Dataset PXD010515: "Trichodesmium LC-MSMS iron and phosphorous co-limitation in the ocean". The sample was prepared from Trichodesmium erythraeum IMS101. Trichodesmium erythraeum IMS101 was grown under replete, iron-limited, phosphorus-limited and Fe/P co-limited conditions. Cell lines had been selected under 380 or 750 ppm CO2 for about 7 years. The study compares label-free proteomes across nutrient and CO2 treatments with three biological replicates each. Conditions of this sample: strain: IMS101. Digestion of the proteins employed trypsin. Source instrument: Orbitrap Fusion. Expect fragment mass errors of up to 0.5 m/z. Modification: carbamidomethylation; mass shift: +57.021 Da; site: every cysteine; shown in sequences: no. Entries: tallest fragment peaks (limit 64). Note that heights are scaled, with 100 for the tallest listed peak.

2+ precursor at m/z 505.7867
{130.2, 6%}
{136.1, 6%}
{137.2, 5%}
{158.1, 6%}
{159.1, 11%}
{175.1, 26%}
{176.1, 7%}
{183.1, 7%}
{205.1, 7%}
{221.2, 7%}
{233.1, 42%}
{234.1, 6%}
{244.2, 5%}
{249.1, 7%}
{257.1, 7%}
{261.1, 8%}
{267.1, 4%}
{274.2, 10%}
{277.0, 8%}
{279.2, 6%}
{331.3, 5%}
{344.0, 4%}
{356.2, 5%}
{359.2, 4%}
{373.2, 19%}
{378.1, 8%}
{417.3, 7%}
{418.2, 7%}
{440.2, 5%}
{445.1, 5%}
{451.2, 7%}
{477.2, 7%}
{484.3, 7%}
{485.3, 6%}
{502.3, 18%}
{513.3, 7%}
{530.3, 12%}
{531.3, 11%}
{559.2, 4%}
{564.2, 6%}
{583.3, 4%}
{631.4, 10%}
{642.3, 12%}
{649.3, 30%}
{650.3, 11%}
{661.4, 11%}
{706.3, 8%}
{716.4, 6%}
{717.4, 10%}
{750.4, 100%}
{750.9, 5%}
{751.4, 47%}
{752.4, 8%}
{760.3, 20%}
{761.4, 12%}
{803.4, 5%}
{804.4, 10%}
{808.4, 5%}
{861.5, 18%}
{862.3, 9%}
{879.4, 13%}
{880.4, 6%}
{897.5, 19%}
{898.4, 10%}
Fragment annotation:
- 158.1: y1-NH3+
- 175.1: y1+
- 233.1: a2+
- 257.1: y2-NH3+
- 261.1: b2+
- 274.2: y2+
- 356.2: y3-NH3+
- 373.2: y3+
- 484.3: y4-H2O+
- 502.3: y4+
- 631.4: y5-H2O+
- 649.3: y5+
- 650.3: y5+ isotope
- 750.4: y6+
- 808.4: a7+
- 879.4: y7-H2O+
- 897.5: y7+
- 898.4: y7+ isotope
Matches: {"LFTFEVVR": "99%"}
Matched intensity: 47% | Cleavages seen: 7 of 7 | Source protein: Serine/threonine protein kinase (Tery_4351, Q10WN1) | Taxon: Trichodesmium erythraeum | Measured neutral mass: 1009.559 Da